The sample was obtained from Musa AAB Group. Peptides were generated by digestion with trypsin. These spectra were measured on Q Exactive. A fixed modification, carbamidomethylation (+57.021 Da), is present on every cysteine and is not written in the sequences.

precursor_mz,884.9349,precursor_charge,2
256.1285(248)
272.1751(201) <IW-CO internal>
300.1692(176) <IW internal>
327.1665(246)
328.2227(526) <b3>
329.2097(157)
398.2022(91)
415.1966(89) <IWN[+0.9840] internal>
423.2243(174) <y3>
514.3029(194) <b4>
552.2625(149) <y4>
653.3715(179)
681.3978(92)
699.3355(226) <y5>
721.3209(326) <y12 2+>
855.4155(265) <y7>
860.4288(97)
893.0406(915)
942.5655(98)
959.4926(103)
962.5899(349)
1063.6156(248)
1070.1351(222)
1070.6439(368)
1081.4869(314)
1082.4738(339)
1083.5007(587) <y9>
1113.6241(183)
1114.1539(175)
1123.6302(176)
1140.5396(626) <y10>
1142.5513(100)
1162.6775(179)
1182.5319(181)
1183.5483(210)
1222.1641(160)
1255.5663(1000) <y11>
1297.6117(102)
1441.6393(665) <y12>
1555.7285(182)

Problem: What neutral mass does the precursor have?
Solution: Evaluating 2 × (m/z − 1.00728) gives 1767.855 Da.

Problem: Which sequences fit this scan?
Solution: TIIWN[+0.9840]GPMGVFEFEK
Probability correct: 99%

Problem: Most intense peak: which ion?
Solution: m/z 1255.5663 is due to y11, that is, the last 11 residues (NGPMGVFEFEK), charge 1+.

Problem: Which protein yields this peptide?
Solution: Phosphoglycerate kinase (GSMUA_302840.1, A0A804HVY9, Musa acuminata), residues 317 to 331; it is shared, with other genes numbering 6.

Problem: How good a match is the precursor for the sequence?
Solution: Computed m/z 884.9344, giving +0.6 ppm error.

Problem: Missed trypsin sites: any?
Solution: Missed sites: 0.